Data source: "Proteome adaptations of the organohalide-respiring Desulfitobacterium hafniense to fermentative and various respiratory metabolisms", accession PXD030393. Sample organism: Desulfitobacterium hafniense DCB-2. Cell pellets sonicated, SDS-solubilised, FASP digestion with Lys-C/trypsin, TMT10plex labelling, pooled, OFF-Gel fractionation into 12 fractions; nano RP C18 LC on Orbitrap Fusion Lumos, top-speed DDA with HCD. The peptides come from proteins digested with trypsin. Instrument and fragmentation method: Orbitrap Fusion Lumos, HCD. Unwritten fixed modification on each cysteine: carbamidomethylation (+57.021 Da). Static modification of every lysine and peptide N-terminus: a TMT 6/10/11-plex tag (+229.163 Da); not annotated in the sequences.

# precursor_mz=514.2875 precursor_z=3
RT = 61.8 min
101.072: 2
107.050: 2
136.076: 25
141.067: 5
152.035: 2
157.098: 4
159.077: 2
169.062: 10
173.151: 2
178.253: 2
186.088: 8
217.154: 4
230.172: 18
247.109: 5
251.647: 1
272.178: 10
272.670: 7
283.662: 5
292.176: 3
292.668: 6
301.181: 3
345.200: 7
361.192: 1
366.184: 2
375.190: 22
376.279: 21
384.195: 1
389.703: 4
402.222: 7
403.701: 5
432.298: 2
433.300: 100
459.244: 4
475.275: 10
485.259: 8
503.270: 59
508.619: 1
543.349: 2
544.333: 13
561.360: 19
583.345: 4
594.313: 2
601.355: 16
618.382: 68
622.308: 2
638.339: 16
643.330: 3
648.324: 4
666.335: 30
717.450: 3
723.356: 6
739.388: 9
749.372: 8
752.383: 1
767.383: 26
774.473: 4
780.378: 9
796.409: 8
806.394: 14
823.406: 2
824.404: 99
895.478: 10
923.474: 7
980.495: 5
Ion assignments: 376.279 y1 +K, 433.300 y2 +G, 217.154 y2++, 561.360 y3 +Q, 618.382 y4 +G, 717.450 y5 +V, 774.473 y6 +G, 345.200 b1 +D, 402.222 b2 +G, 503.270 b3 +T, 666.335 b4 +Y, 767.383 b5 +T, 824.404 b6 +G, 923.474 b7 +V, 980.495 b8 +G, 543.349 y3-H2O, 544.333 y3-NH3, 272.670 y3-NH3++, 601.355 y4-NH3, 301.181 y4-NH3++, 485.259 b3-H2O, 648.324 b4-H2O, 749.372 b5-H2O, 806.394 b6-H2O, 475.275 a3, 638.339 a4, 739.388 a5, 796.409 a6, 895.478 a7, 141.067 internal-GT-H2O, 157.098 internal-GV, 159.077 internal-GT, 186.088 internal-GQ, 101.072 imm(Q), 136.076 imm(Y), 230.172 tag ion
Interpretation: DGTYTGVGQGK
Posterior probability: 99%
Chemical formula: C61[13C]8H111N15[15N]2O22
Calculated mass: 1539.8299 Da
Precursor error: +7.0 ppm
Intensity explained: 85%
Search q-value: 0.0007